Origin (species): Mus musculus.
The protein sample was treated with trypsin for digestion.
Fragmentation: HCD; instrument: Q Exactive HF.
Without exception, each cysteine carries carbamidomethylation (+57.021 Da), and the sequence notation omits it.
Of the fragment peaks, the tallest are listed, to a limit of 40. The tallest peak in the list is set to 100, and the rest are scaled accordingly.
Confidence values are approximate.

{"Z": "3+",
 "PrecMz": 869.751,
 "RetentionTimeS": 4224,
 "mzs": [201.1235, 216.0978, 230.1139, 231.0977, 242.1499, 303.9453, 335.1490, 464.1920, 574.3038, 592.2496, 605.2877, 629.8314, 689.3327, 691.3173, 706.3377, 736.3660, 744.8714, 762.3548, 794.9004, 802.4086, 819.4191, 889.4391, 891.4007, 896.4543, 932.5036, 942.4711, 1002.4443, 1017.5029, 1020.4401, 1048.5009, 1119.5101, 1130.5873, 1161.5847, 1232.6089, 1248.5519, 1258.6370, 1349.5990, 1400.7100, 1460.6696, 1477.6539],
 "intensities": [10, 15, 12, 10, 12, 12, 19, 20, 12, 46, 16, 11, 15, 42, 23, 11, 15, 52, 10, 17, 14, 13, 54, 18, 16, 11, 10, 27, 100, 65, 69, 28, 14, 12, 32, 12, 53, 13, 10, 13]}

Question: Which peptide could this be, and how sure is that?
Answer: KKMDADLSQLQTEVEEAVQECR, probability 99%

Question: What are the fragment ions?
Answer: 201.12 -> internal LS, 216.10 -> internal SQ, 230.11 -> internal QT, 231.10 -> internal TE, 242.15 -> internal QL, 335.15 -> y2, 464.19 -> y3, 574.30 -> b5, 592.25 -> y4, 629.83 -> b11 2+, 689.33 -> b6, 691.32 -> y5, 744.87 -> b13 2+, 762.35 -> y6, 802.41 -> b7, 889.44 -> b8, 891.40 -> y7, 1017.50 -> b9, 1020.44 -> y8, 1119.51 -> y9, 1130.59 -> b10, 1248.55 -> y10, 1258.64 -> b11, 1349.60 -> y11, 1477.65 -> y12

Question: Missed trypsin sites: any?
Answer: 2 missed, following K1 and K2.

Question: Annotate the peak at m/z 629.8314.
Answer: Assignment for m/z 629.8314: b11 2+, i.e. the first 11 residues (KKMDADLSQLQ), charge 2+.

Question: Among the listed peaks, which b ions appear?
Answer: b5, b6, b7, b8, b9, b10, b11 and b13.

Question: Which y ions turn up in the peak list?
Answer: y2, y3, y4, y5, y6, y7, y8, y9, y10, y11 and y12.